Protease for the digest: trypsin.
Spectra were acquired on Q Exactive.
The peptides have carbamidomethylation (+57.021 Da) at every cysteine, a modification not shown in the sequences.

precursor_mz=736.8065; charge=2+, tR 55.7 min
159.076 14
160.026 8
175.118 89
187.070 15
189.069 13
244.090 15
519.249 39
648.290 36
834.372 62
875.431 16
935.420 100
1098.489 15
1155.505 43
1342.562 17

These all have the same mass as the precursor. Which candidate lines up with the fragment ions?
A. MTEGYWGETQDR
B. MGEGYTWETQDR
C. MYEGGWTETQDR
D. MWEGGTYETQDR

Answer: B (MGEGYTWETQDR). The matched b and y ions number 3 for A, 8 for B, 4 for C and 4 for D.

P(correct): 99%
Labelled peaks: internal GE-CO = 159.076, y1+ = 175.118, internal GE = 187.070, b2+ = 189.069, internal QD = 244.090, y4+ = 519.249, y5+ = 648.290, y6+ = 834.372, y7+ = 935.420, y8+ = 1098.489, y9+ = 1155.505